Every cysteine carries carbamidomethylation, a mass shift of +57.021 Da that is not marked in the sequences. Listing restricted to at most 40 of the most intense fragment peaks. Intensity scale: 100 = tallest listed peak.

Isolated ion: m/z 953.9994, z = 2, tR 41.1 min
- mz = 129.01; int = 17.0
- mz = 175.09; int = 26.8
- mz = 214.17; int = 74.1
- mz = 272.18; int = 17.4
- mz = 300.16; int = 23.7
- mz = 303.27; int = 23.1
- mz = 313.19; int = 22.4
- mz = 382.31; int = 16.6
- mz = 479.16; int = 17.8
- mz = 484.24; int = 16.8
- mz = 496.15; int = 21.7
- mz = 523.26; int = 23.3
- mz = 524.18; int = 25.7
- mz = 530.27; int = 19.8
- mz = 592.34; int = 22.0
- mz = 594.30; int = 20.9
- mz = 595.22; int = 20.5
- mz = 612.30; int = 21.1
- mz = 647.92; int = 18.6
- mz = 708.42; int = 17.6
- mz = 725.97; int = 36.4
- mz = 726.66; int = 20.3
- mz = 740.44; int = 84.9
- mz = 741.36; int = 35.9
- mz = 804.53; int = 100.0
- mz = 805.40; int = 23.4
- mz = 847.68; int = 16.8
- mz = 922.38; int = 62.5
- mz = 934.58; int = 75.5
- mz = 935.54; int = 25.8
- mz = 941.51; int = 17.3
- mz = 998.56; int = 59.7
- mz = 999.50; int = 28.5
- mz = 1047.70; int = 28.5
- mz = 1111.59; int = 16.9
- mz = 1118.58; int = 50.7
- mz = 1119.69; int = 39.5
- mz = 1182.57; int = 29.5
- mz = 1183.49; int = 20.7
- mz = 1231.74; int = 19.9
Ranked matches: {"VNVNGGAIAIGHPIGM(ox)SGAR": 0.99}
Calculated mass: 1905.9843 Da
Error: -0.0 ppm
Intensity explained: 46%
Cleavages seen: 11 of 19
From protein: Probable acetyl-CoA acetyltransferase (MSMEG_4920, A0R1Y7)
Location: 334-353
Protein's organism: Mycolicibacterium smegmatis
Measured neutral mass: 1905.984 Da
Peaks accounted for: 804.53 is y8+ | 214.17 is b2+ | 998.56 is y10+ | 1182.57 is y12+ | 999.50 is y10+ 13C | 175.09 is y1+ | 524.18 is b6-NH3+ | 805.40 is y8+ 13C | 523.26 is b6-H2O+ | 303.27 is y3+ | 313.19 is b3+ | 612.30 is b7+ | 594.30 is y6+ or b7-H2O+ | 1183.49 is y12+ 13C | 708.42 is b8-NH3+ | 941.51 is y9+ | 1111.59 is y11+ | 847.68 is y18++ | 484.24 is b5+

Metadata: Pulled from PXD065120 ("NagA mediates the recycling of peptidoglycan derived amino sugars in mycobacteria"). Organism: Mycolicibacterium smegmatis. Peptides were generated by digestion with trypsin. Measured on Orbitrap Fusion. MS2 resolution: low (0.5 m/z tolerance).